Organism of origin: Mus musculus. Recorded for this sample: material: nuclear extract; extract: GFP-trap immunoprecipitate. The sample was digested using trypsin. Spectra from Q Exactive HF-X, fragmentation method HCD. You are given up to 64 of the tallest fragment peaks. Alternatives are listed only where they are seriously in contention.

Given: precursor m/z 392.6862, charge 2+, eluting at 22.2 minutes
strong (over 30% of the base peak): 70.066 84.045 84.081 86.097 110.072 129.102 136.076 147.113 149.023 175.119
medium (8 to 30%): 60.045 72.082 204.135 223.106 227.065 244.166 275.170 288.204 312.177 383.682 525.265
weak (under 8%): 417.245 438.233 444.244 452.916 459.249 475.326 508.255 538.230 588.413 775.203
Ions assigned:
- y(1), 147.113
- y(2), 204.135
- y(3), 275.170
- y(4), 438.233
- y(5), 525.265
- y(1)-H2O, 129.102
- precursor-H2O++, 383.682
- immonium S, 60.045
- immonium Q-NH3, 84.045
- immonium K-NH3, 84.081
- immonium Y, 136.076
Top candidate: QMSYAGK
ID confidence: confident, 99%
Chemical formula: C33H53N9O11S
Precursor error: -0.9 ppm
Matched intensity: 52%
Cleavages seen: 5 of 6
Neutral mass: 783.358 Da
Order not fixed by the main ion series: Q1-M2